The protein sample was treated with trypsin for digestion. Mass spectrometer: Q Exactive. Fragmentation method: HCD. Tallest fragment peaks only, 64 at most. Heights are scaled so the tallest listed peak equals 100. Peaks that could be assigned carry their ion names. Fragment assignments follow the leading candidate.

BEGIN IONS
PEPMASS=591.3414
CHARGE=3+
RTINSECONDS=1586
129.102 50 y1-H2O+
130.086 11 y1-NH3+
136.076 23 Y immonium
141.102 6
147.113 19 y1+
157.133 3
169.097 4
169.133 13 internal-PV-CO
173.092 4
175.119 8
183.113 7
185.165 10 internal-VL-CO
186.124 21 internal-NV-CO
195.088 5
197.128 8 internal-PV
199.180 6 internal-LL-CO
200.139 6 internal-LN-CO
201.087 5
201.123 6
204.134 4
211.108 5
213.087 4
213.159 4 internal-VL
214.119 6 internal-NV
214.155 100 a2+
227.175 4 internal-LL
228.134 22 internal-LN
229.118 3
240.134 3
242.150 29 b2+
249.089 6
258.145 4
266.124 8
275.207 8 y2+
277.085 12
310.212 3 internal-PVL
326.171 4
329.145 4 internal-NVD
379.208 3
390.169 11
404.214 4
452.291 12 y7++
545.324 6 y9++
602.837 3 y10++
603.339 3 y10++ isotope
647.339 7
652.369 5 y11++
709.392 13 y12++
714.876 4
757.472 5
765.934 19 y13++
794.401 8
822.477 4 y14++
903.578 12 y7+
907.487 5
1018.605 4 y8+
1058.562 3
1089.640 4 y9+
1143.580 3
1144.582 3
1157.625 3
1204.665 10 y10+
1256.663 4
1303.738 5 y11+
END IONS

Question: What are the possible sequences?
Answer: {"(cam)-ALLNVDADYRPVLKK": "fairly confident, 85%"}

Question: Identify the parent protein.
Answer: Small ribosomal subunit protein uS9 (rpsI, C7G8L2), residues 86 to 100.

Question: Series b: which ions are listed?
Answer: b2.

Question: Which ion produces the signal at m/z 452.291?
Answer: The annotation at m/z 452.291 is y7++, which stands for the last 7 residues (YRPVLKK), charge 2+.